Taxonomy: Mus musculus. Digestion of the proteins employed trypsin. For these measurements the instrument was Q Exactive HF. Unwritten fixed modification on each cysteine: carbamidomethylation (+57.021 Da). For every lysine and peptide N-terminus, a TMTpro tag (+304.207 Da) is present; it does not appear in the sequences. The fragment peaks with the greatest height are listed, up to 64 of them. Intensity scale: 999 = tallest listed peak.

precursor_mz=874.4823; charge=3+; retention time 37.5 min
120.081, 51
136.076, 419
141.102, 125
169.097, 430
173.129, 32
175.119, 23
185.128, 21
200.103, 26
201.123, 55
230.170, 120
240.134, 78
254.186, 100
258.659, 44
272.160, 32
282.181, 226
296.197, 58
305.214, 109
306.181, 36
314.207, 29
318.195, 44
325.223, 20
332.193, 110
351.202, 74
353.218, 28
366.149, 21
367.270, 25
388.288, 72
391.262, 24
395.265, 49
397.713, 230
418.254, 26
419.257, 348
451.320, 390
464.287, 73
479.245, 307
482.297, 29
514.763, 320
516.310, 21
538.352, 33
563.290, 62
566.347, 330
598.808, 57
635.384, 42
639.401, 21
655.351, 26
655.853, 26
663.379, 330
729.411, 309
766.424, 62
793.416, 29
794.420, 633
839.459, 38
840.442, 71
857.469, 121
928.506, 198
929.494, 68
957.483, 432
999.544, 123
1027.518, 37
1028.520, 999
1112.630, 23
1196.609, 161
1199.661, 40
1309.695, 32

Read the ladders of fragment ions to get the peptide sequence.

The precursor's neutral mass is 2620.425 Da, given m/z 874.4823 and charge 3+.

y ladder from the C-terminus, baseline water + proton = 19.018:
y1 451.320: +432.302 = K(+304.21)
y2 566.347: +115.027 = D
y3 729.411: +163.064 = Y
y4 857.469: +128.058 = Q
y5 928.506: +71.037 = A
y6 999.544: +71.038 = A
y7 1112.630: +113.086 = L/I
y8 1199.661: +87.031 = S
Step from the final y ion to the whole peptide (MH+): 1421.77 = a stretch of undetermined residues

For the b series, read from the N-terminus and start from a proton (1.007):
b1 419.257: +418.250 = N with the terminal +304.21
b2 516.310: +97.053 = P
b3 663.379: +147.069 = F
b4 794.420: +131.041 = M
b5 957.483: +163.063 = Y
b6 1028.520: +71.037 = A
b8 1196.609: +168.089 = tentatively A + P, order unknown
b9 1309.695: +113.086 = L/I

Given the precursor mass, the b ion at 1309.695 and the y ion at 1199.661 break bonds that are 113.08 apart: L/I

Combined: NPFMYA{168.089}LLSLAAQYDK. These steps give only the mass of each gap. L stands for leucine or isoleucine, which have the same mass.

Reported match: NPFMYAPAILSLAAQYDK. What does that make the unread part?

- PA: calculated 168.090, observed 168.089
Its calculated mass is 2620.422 Da, and the precursor gives 2620.425.

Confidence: high
Assigned peaks: 1028.52 (b(6)) | 794.42 (b(4)) | 957.48 (b(5)) | 169.10 (int AP) | 136.08 (imm(Y)) | 451.32 (y(1)) | 419.26 (b(1)) | 663.38 (b(3)) | 566.35 (y(2)) | 729.41 (y(3)) | 282.18 (int PAI) | 928.51 (y(5)) | 1196.61 (b(8)) | 141.10 (int AP-CO) | 999.54 (y(6)) | 857.47 (y(4)) | 305.21 (cleaved tag) | 240.13 (int APA) | 840.44 (y(4)-NH3) | 929.49 (a(5)) | 766.42 (a(4)) | 296.20 (int ILS-H2O) | 201.12 (int LS) | 120.08 (imm(F)) | 395.27 (int PAIL) | 635.38 (a(3)) | 1199.66 (y(8)) | 839.46 (y(4)-H2O) | 173.13 (int LS-CO) | 272.16 (int SLA) | 1309.70 (b(9)) | 482.30 (int PAILS) | 314.21 (int ILS) | 353.22 (int APAI) | 200.10 (int AQ) | 391.26 (a(1)) | 1112.63 (y(7)) | 516.31 (b(2)) | 185.13 (int AI) | 366.15 (int MYA)